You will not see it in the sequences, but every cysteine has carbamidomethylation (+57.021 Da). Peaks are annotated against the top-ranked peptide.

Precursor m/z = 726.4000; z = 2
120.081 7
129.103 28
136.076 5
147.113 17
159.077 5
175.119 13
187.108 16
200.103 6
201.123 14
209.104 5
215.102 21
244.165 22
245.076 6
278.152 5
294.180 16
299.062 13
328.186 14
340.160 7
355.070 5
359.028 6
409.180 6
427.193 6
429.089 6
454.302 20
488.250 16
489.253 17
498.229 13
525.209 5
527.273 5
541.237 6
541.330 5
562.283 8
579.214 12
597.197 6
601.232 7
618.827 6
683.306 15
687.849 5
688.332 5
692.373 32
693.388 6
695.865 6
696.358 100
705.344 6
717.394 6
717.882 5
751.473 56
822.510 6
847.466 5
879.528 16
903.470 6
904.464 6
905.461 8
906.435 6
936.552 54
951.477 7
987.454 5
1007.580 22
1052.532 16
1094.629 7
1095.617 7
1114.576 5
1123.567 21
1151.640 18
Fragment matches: y1 = 147.113 | y2 = 244.165 | y4 = 454.302 | y5 = 541.330 | y7 = 751.473 | y8 = 822.510 | y9 = 879.528 | y10 = 936.552 | y11 = 1007.580 | y12 = 1094.629 | y13 = 1151.640 | b3 = 200.103 | y1-H2O = 129.103 | b5-H2O = 340.160 | b6-H2O = 427.193 | b7-H2O = 498.229 | b10-H2O = 683.306 | prec-H2O(2+) = 717.394 | prec-NH3(2+) = 717.882
Proposed sequence: AAGTGSAGGAPLSPLPK - probable, 90%
PTMs: none
Chemical formula: C63H106N18O21
Precursor error: +5.1 ppm
Explained intensity: 40%
Bond coverage: 12 of 16
Source protein: Dystrophia myotonica WD repeat-containing protein (DMWD, Q09019)
Protein positions: 407-423
Protein's organism: Homo sapiens
Measured neutral mass: 1450.785 Da

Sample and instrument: Species: Homo sapiens. The method of fragmentation was HCD.